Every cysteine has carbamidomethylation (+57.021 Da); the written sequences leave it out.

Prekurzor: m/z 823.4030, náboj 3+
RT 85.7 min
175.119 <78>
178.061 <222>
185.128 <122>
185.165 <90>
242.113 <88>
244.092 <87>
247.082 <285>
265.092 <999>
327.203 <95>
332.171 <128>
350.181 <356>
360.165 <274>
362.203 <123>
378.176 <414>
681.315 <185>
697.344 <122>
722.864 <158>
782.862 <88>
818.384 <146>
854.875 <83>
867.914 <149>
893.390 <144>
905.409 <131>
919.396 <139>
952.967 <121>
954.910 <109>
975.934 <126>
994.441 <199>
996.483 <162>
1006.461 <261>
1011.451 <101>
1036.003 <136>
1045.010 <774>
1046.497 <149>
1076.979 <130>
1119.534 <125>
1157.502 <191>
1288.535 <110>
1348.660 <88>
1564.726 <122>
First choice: (+42.01)-HSLPSGLGLSETQITSHGFDNTK
Match probability: 99%
Mods: acetylation on the N-terminus | Formula: C106H166N30O38 | Calculated monoisotopic mass: 2467.1979 Da | Bonds covered: 12 of 22 | From protein: Arfaptin-1 (ARFIP1, P53367)
Fragment matches: y(3) at 362.203; y(6) at 681.315; y(7) at 818.384; y(8) at 905.409; y(9) at 1006.461; y(10) at 1119.534; y(12) at 1348.660; y(14) at 1564.726; y(14)++ at 782.862; y(16)++ at 867.914; y(18)++ at 952.967; y(20)++ at 1045.010; b(19)++ at 996.483; y(20)-H2O++ at 1036.003; b(14)-H2O++ at 722.864; internal-PSG at 242.113

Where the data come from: Material from Homo sapiens was analysed. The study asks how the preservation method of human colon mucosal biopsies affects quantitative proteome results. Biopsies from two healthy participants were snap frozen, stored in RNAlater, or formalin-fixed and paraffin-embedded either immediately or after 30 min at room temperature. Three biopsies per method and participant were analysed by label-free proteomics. The sample: material: colon mucosal biopsy (sigmoid colon); clinical group: healthy; treatment: snap frozen; time: 0 min before stabilization; method: label-free nanoLC-MS/MS, Q Exactive Plus, positive HCD. Proteins were subjected to digestion with trypsin. Fragmentation method: HCD.